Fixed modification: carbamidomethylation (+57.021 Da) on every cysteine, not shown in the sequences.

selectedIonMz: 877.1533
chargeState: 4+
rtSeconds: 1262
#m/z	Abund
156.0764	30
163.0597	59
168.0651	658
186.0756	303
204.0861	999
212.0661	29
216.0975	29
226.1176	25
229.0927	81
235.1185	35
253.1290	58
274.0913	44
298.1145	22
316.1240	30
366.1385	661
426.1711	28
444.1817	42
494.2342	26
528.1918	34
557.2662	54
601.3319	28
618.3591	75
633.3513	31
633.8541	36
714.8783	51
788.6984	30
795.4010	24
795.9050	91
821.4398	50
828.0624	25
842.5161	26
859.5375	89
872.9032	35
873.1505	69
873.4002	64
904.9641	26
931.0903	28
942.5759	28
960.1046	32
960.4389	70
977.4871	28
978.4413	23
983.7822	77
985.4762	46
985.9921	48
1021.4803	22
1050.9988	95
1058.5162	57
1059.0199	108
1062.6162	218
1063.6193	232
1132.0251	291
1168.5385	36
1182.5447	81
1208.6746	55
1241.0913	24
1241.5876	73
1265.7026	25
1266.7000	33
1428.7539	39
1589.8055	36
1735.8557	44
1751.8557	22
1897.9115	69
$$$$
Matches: {"NNSQIASGQNQPQAAAGSHQLSM(+15.99)GQPHNAAGPSPH": "60%", "NNSQIASGQNQP(+15.99)QAAAGSHQLSMGQPHNAAGPSPH": "15%", "NNSQIASGQNQPQAAAGSHQLSMGQP(+15.99)HNAAGPSPH": "15%"}
Localization is not certain.
Observed mass: 3504.584 Da
Explained peaks, taking the likeliest candidate: 156.0764 is y1, 212.0661 is b2-NH3, 229.0927 is b2, 235.1185 is y2-H2O, 253.1290 is y2, 298.1145 is b3-H2O, 316.1240 is b3, 426.1711 is b4-H2O, 444.1817 is b4, 494.2342 is y5, 557.2662 is b5, 788.6984 is y24³⁺, 872.9032 is prec-NH3⁴⁺, 873.1505 is prec-NH3⁴⁺ 13C, 873.4002 is prec-NH3⁴⁺ 13C2, 931.0903 is y28³⁺, 960.1046 is y29³⁺, 960.4389 is y29³⁺ 13C, 983.7822 is y30³⁺, 1021.4803 is y31³⁺, 1182.5447 is y24²⁺

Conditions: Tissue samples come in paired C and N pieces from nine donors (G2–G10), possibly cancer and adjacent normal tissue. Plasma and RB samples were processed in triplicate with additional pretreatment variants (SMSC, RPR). The peptides result from digestion with trypsin. Fragmentation was carried out by HCD.